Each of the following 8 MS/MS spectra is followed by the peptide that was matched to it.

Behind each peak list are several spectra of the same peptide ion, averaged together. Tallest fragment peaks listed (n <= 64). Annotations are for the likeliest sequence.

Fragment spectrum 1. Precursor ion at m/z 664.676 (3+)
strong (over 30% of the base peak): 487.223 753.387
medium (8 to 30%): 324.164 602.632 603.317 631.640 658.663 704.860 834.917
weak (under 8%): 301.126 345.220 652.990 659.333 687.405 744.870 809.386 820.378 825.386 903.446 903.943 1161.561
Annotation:
345.22,y3
704.86,y12^2+
753.39,y13^2+
834.92,y14^2+
903.45,y15^2+
602.63,y15^3+
631.64,y16^3+
324.16,b3
487.22,b4
744.87,y13-NH3^2+
658.66,p-H2O^3+
301.13,int HY
903.94,y15^2+ isotope
Proposed peptide: VSHYPPC(cam)PRPDLIDGLR, good, 90%
Molecular formula: C88H138N26O25S

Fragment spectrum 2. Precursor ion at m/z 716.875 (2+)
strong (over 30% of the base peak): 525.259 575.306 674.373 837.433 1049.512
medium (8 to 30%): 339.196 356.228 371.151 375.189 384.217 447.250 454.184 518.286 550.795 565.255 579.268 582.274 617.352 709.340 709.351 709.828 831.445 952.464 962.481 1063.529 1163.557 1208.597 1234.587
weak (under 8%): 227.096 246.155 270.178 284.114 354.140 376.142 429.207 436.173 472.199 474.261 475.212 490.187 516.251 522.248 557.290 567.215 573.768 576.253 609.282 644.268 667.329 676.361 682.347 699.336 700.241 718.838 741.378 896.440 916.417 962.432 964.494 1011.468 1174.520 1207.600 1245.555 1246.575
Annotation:
246.16,y2
375.19,y3
474.26,y4
575.31,y5
674.37,y6
837.43,y7
952.46,y8
1049.51,y9
525.26,y9^2+
1163.56,y10
582.27,y10^2+
1234.59,y11
667.33,y12^2+
270.18,b3
384.22,b4
557.29,y5-H2O
516.25,y9-H2O^2+
573.77,y10-NH3^2+
609.28,y11-NH3^2+
579.27,b6-NH3
356.23,a4
376.14,int PDY
475.21,int PDYV
490.19,int NPDY
576.25,int PDYVT
Proposed peptide: VVANPDYVTVEAR, firm, 99%
Molecular formula: C63H101N17O21

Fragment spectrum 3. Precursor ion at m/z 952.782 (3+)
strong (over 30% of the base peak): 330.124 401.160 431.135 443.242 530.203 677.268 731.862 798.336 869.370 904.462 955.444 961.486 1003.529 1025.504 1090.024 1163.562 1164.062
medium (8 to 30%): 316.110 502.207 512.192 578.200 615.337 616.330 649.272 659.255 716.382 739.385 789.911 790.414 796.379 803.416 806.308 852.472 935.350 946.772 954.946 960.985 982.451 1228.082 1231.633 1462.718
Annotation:
615.34,y6
716.38,y7
803.42,y8
904.46,y9
1003.53,y10
1231.63,y12
789.91,y15^2+
961.49,y18^2+
1164.06,y21^2+
330.12,b3
401.16,b4
530.20,b5
677.27,b6
806.31,b7
935.35,b8
512.19,b5-H2O
659.26,b6-H2O
502.21,a5
649.27,a6
946.77,p-H2O^3+
316.11,int DAE
431.14,int DDAE
616.33,y6 isotope
790.41,y15^2+ isotope
Proposed peptide: VDDAEFEEN(deam)EVYAIDIVTSTGEGKPK, firm, 99%
Molecular formula: C124H190N28O49

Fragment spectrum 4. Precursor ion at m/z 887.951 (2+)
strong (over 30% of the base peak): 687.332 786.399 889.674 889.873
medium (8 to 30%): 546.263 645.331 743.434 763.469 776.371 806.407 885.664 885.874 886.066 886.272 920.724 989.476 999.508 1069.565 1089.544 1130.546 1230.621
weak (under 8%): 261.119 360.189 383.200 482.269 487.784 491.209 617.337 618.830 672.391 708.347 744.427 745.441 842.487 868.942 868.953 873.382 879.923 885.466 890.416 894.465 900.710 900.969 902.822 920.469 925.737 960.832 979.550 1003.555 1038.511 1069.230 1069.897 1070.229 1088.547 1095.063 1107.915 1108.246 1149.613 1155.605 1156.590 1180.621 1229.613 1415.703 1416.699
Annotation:
491.21,y4
687.33,y6
786.40,y7
885.47,y8
999.51,y9
1130.55,y10
1229.61,y11
1415.70,y12
708.35,y12^2+
806.41,y14^2+
261.12,b2
360.19,b3
546.26,b4
645.33,b5
776.37,b6
890.42,b7
989.48,b8
1088.55,b9
873.38,b7-NH3
617.34,a5
383.20,int PVW
482.27,int PVWV
1230.62,y11 isotope
1416.70,y12 isotope
Proposed peptide: YPVWVMNVVPVNSDR, firm, 99%
Molecular formula: C81H123N21O22S

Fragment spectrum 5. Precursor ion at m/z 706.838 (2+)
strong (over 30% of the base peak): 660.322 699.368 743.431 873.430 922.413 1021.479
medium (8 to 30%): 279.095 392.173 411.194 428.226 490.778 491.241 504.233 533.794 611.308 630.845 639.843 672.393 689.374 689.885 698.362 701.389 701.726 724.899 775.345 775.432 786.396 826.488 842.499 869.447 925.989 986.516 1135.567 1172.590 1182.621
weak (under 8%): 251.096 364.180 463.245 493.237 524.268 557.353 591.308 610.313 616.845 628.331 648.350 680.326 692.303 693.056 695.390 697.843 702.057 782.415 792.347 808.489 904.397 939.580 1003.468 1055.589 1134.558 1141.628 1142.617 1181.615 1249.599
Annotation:
504.23,y5
660.32,y7
775.35,y8
922.41,y9
1021.48,y10
1134.56,y11
1249.60,y12
279.10,b2
392.17,b3
491.24,b4
904.40,y9-H2O
1003.47,y10-H2O
792.35,b7-H2O
251.10,a2
364.18,a3
463.25,a4
Proposed peptide: YDIVFDGVGQGDK, firm, 99%
Molecular formula: C63H93N15O22

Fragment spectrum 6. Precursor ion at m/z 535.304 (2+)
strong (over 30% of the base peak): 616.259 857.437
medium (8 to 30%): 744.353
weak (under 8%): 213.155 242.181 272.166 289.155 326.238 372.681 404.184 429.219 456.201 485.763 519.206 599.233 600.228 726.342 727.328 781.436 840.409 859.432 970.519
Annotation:
289.16,y2
404.18,y3
519.21,y4
616.26,y5
744.35,y6
372.68,y6^2+
857.44,y7
429.22,y7^2+
970.52,y8
485.76,y8^2+
213.16,b2
326.24,b3
781.44,b7
599.23,y5-NH3
726.34,y6-H2O
727.33,y6-NH3
840.41,y7-NH3
242.18,int LK
456.20,int KPDD
600.23,y5-NH3 isotope
Proposed peptide: VLLKPDDNR, firm, 99%
Molecular formula: C46H80N14O15

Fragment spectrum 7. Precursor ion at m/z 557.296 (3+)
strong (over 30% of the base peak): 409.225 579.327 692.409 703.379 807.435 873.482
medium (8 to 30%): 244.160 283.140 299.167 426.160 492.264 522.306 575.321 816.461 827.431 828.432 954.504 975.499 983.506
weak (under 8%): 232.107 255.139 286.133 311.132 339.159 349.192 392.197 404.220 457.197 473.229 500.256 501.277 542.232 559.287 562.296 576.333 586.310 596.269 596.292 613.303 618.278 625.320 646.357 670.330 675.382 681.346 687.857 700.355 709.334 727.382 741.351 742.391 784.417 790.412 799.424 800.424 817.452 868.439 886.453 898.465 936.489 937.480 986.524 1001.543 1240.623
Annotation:
244.16,y2
473.23,y4
586.31,y5
700.36,y6
799.42,y7
886.45,y8
983.51,y9
492.26,y9^2+
742.39,y13^2+
784.42,b6
868.44,y8-H2O
670.33,b5-NH3
Proposed peptide: WC(cam)VLKPSVNLNDPK, good, 90%
Molecular formula: C75H120N20O21S

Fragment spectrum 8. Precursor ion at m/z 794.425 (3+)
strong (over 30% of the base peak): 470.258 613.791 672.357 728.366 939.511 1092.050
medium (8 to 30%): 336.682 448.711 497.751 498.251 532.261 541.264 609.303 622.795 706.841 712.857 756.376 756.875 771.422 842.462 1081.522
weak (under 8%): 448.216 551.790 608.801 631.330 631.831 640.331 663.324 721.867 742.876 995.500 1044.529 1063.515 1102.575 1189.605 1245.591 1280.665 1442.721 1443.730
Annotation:
672.36,y6
336.68,y6^2+
771.42,y7
842.46,y8
939.51,y9
470.26,y9^2+
1102.58,y10
551.79,y10^2+
1189.61,y11
1092.05,y21^2+
728.37,y21^3+
497.75,b10^2+
640.33,b13^2+
1442.72,b14
721.87,b14^2+
742.88,y15-NH3^2+
631.33,b13-H2O^2+
712.86,b14-H2O^2+
448.22,int GYVQ
498.25,int PAVTE
631.83,b13-H2O^2+ isotope
1443.73,b14 isotope
Proposed peptide: VVPGYVQHGGVVSYPAVPAVTER, good, 90%
Molecular formula: C109H169N29O31

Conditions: The analysed material came from Zea mays. The method of fragmentation was CID.